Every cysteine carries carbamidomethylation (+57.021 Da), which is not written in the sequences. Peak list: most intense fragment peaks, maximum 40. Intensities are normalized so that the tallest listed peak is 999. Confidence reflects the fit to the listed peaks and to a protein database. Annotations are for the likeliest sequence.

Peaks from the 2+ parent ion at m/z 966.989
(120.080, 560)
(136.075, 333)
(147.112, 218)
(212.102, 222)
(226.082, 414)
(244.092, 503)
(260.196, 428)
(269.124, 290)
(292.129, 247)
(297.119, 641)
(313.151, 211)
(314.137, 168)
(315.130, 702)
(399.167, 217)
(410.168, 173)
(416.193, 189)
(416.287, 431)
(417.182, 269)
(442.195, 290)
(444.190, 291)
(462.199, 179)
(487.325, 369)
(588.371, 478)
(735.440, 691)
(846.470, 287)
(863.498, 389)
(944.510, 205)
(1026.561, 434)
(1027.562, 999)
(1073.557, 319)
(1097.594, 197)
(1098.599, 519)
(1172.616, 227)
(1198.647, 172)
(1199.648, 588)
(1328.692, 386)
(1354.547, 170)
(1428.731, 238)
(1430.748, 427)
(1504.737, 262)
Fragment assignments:
m/z 944.510: y9
m/z 1073.557: y10
m/z 1172.616: y11
m/z 1504.737: y14
m/z 1428.731: b14
Top candidate: DSLINSMVEGVLGINESR (fairly high)
Modified residues: none
Explained intensity: 9%
Bond coverage: 5 of 17
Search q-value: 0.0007
Observed mass: 1931.963 Da
Order taken from the database: D1-I4, N5-M7, G10-I14, N15-R18
Another precursor seems to contribute: ENAFFDPNTEMGLTETAYQFTAGVLK, 3+, precursor 965.46. Ions: y1 147.112, b2 244.092, y2 260.196, b3 315.130, y4 416.287, b4 462.199, y5 487.325, y6 588.371, y7 735.440, y8 863.498, y9 1026.561, y10 1097.594, y11 1198.647

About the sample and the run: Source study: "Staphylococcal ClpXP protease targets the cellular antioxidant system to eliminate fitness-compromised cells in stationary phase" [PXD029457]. Source organism: Staphylococcus aureus. Proteins were subjected to digestion with trypsin. The instrument used was Orbitrap Fusion Lumos.